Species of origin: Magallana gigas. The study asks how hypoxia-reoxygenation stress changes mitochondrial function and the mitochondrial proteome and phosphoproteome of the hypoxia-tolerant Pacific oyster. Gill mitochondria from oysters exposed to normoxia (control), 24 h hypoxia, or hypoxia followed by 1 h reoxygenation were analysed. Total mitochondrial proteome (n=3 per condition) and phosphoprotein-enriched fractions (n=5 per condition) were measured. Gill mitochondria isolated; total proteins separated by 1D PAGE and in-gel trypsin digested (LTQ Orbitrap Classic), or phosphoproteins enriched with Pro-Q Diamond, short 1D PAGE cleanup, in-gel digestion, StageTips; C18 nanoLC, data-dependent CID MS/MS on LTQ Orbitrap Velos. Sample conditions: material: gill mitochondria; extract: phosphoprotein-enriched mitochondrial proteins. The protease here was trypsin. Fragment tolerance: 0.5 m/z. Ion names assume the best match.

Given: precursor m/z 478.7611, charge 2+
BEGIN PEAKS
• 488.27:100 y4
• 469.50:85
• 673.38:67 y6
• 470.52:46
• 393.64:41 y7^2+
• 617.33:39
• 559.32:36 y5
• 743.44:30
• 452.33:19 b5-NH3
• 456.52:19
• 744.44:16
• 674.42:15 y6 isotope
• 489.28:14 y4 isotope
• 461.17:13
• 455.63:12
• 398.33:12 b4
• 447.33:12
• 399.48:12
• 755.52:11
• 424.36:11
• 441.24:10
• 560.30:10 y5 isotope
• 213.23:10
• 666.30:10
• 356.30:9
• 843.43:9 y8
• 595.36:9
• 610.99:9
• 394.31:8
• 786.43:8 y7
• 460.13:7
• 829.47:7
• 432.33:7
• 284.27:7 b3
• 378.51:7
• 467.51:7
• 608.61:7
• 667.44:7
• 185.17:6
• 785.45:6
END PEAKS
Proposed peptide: LGINAPSER
Confidence: secure, 99%
Formula: C40H69N13O14 | Theoretical neutral mass: 955.5087 Da | Precursor mass error: -1.1 ppm | Matched intensity: 44% | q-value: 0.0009 | Measured neutral mass: 955.508 Da | Residues whose order the peaks leave open: P6-R9